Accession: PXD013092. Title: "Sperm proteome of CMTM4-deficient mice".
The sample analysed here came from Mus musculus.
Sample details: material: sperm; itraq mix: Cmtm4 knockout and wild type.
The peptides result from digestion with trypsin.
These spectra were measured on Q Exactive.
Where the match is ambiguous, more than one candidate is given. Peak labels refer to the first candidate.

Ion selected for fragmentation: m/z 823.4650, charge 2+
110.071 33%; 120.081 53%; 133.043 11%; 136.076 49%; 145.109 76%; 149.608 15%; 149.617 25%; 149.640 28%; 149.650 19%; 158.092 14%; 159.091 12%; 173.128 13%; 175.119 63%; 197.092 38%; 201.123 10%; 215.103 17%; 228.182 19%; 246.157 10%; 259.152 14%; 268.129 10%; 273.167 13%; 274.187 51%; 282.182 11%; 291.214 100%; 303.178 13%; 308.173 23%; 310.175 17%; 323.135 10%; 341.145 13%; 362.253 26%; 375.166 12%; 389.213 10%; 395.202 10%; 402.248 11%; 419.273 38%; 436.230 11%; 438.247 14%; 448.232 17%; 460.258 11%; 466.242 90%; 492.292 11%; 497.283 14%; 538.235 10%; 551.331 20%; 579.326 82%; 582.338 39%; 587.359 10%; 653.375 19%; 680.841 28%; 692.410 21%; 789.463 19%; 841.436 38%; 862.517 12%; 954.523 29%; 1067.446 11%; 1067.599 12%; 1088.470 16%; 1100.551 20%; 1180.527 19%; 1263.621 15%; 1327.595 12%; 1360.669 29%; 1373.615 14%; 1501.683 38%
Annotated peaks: 291.214 = y1; 362.253 = y2; 419.273 = y3; 582.338 = y4; 653.375 = y5; 841.436 = y7; 954.523 = y8; 1067.599 = y9; 308.173 = b1; 395.202 = b2; 466.242 = b3; 579.326 = b4; 692.410 = b5; 862.517 = b7; 274.187 = y1-17; 402.248 = y3-17; 448.232 = b3-18; 438.247 = a3; 551.331 = a4; 136.076 = imm Y; 145.109 = tag ion
Assignment: [iTRAQ4plex]-YSALIIGMAYGAK[iTRAQ4plex] 99%
PTMs: an iTRAQ 4-plex tag on the N-terminus and an iTRAQ 4-plex tag on K13
Calculated mass: 1644.9153 Da
Precursor mass error: +0.1 ppm
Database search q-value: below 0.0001
Species: Mus musculus